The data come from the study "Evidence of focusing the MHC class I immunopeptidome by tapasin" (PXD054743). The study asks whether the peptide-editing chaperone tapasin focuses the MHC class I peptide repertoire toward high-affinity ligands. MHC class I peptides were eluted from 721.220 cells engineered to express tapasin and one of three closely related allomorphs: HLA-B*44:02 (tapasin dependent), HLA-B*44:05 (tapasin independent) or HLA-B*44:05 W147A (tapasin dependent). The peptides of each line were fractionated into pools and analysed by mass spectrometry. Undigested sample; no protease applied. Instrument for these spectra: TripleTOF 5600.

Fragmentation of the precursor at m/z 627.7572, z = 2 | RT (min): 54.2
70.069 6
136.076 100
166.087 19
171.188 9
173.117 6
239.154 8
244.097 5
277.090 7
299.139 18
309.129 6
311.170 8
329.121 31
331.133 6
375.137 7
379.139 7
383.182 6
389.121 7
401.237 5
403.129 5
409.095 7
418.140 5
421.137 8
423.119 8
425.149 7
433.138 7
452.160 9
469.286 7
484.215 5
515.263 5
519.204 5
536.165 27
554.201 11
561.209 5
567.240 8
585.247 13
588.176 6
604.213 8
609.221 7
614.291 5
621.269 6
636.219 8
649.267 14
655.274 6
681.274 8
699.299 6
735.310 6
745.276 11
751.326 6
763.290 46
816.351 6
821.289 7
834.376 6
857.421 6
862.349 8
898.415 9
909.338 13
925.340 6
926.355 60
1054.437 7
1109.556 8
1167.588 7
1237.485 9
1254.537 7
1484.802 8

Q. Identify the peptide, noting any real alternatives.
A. M(+15.99)EGSDLNYYF
ID confidence: firm
Alternative assignments: none in contention

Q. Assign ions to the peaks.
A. 166.087 = y1, 834.376 = y6, 277.090 = b2, 421.137 = b4, 536.165 = b5, 763.290 = b7, 926.355 = b8, 816.351 = y6-H2O, 403.129 = b4-H2O, 585.247 = b6-CH4SO, 745.276 = b7-H2O, 909.338 = b8-NH3, 136.076 = Imm-Y

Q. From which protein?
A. V-type proton ATPase subunit H (ATP6V1H, Q9UI12), residues 156 to 165.

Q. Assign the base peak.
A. Peak at m/z 136.076, assigned Imm-Y: the immonium ion of tyrosine.

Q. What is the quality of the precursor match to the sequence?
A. We calculate m/z 627.7528, so the error is +7.0 ppm.

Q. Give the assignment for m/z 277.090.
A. Ion b2 is the peak at m/z 277.090: the first 2 residues (ME), charge 1+.